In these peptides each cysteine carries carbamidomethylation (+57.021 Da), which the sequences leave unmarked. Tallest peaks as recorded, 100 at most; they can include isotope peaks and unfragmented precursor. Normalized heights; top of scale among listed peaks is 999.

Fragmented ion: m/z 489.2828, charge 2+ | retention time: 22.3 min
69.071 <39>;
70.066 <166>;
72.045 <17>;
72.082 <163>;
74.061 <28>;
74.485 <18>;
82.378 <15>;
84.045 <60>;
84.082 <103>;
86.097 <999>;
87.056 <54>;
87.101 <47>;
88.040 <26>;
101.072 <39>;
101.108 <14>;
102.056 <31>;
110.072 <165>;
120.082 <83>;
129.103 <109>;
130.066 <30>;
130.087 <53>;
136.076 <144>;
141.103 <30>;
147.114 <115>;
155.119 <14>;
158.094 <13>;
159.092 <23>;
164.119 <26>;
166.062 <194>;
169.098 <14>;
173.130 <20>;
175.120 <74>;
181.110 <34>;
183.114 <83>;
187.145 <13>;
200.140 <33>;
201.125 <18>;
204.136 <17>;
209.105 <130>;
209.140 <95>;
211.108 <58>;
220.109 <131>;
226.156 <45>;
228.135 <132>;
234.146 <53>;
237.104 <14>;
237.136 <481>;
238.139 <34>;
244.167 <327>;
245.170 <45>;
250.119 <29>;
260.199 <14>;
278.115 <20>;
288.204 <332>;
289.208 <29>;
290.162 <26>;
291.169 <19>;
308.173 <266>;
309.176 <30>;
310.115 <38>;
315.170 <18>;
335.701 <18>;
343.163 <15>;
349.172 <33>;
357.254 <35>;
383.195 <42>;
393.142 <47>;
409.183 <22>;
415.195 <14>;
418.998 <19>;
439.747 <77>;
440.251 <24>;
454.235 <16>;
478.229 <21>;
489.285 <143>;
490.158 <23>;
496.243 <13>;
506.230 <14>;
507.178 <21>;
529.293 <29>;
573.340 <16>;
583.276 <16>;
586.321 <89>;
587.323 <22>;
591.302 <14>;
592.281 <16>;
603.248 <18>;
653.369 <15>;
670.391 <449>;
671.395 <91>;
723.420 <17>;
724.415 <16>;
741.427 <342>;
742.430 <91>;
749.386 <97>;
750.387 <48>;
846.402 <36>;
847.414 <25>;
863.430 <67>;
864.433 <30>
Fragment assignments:
- y1, 175.120
- y2, 288.204
- y5, 573.340
- y6, 670.391
- y6^2, 335.701
- y7, 741.427
- y8^2, 439.747
- b2, 237.136
- b3, 308.173
- y1-NH3, 158.094
- y6-NH3, 653.369
- y7-H2O, 723.420
- b3-H2O, 290.162
- a2, 209.140
- p^2, 489.285
- internal AP-CO, 141.103
- internal AP, 169.098
- internal HA-CO, 181.110
- internal HA, 209.105
- internal PGLD, 383.195
- P immonium, 70.066
- V immonium, 72.082
- L/I immonium, 86.097
- D immonium, 88.040
- H immonium, 110.072
- L/I immonium 13C, 87.101
- b2 13C, 238.139
- y2 13C, 289.208
- b3 13C, 309.176
- y8^2 13C, 440.251
- y6 13C, 671.395
- y7 13C, 742.430
Putative IDs:
1. VHAPGLDLR, secure, 99%
Elemental formula: C43H72N14O12
Monoisotopic mass: 976.5454 Da
Share of listed intensity explained: 59%
Taxon: Equus caballus
Residues the ladder does not order: G5-D7

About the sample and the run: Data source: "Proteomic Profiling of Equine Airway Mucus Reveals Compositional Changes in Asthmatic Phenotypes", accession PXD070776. Source species: Equus caballus. Conditions of this sample: material: airway mucus from bronchoalveolar lavage fluid; extract: Alcian Blue precipitated mucus pellet, FASP tryptic digest. The digestion used trypsin. Fragmentation by HCD; spectra measured on Q Exactive HF.